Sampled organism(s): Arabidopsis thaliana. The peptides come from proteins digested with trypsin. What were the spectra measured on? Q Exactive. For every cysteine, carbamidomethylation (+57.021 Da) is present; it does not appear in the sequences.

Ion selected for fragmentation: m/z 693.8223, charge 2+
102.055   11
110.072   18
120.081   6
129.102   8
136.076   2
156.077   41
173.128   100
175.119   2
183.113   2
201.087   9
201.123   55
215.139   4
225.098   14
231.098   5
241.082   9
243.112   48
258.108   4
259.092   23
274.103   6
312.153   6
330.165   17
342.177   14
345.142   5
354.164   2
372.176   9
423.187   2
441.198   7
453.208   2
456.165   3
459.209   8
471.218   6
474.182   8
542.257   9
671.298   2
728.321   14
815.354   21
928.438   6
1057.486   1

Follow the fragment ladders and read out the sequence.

The precursor m/z of 693.8223 at charge 2+ translates to a neutral mass of 1385.630 Da.

y ions, from the C-terminus, starting at water plus a proton (19.018):
y1 156.077: +137.059 = H
y3 342.177: +186.100 = a gap that could be S + V
y4 471.218: +129.041 = E
y5 542.257: +71.039 = A
y6 671.298: +129.041 = E
y7 728.321: +57.023 = G
y8 815.354: +87.033 = S
y9 928.438: +113.084 = L/I
y10 1057.486: +129.048 = E
Subtract the last y ion from the whole peptide (MH+): 329.15 = a gap (residues unknown)

We read the b series from the N-terminus, starting from a proton (1.007):
b2 201.123: +200.116 = a gap that could be L/I + S, or T + V
b3 330.165: +129.042 = E
b4 459.209: +129.044 = E

That gives (200.116 Da)EELSGEAE(186.100 Da)H; these steps do not settle the rest. L = Leu or Ile.

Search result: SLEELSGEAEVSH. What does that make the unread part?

The gap of 200.116 is SL, calculated 200.116.
The gap of 186.100 is VS, calculated 186.100.
Peptide mass: 1385.631 Da (calculated).

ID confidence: high, 99%
Marked peaks: {"102.06": "imm E", "110.07": "imm H", "156.08": "y1", "173.13": "a2", "183.11": "b2-H2O", "201.09": "internal EA", "201.12": "b2", "225.10": "y2-H2O", "231.10": "internal EE-CO", "241.08": "internal EE-H2O", "258.11": "internal GEA", "259.09": "internal EE", "274.10": "internal SGE", "312.15": "b3-H2O", "330.17": "b3", "342.18": "y3", "345.14": "internal SGEA", "354.16": "internal LEE-H2O", "372.18": "internal LEE", "441.20": "b4-H2O", "453.21": "y4-H2O", "459.21": "b4", "471.22": "y4", "542.26": "y5", "671.30": "y6", "728.32": "y7", "815.35": "y8", "928.44": "y9", "1057.49": "y10"}